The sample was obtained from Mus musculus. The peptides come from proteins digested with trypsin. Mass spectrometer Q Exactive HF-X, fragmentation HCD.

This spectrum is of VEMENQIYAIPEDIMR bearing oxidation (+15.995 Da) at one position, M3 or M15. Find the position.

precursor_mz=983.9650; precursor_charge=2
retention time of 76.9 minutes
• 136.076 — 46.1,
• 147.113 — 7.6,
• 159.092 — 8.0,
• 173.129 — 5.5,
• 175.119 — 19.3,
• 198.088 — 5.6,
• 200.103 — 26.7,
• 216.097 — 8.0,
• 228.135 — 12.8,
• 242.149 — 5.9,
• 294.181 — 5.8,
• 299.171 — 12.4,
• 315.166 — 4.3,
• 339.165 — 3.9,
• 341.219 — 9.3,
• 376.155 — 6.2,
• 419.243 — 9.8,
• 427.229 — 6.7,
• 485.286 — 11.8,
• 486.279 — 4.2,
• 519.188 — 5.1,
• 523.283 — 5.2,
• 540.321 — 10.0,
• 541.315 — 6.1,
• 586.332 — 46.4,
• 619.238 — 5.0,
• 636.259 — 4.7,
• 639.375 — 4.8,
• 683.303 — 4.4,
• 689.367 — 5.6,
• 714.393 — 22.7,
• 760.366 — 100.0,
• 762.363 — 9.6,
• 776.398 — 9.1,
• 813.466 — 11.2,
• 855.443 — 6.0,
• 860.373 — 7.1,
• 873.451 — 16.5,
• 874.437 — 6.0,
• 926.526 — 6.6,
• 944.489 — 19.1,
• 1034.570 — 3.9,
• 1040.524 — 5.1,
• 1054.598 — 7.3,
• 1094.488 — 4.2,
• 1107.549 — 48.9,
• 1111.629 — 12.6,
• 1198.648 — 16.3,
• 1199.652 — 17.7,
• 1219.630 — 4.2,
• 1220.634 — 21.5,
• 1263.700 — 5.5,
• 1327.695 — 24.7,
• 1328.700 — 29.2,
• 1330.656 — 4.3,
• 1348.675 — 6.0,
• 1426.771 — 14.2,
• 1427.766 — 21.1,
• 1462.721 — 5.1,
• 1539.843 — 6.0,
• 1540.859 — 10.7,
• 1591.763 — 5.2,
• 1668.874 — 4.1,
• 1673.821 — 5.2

With the modification on M3 there is a fit to y6 at 760.366, y9 at 1107.549 and y10 at 1220.634; with it on M15 there is not. It sits on M3: VEM(ox)ENQIYAIPEDIMR.

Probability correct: 99%
Fragment annotation: 760.37: y6, 1107.55: y9, 136.08: imm. Y, 1220.63: y10, 175.12: y1, 944.49: y8, 873.45: y7, 419.24: y3, 860.37: b7, 376.16: b3, 1348.68: y11, 855.44: y7-H2O, 242.15: int QI, 1591.76: y13, 1462.72: y12, 519.19: int M(ox)ENQ, 619.24: b5, 683.30: b6-CH4SO, 1094.49: b9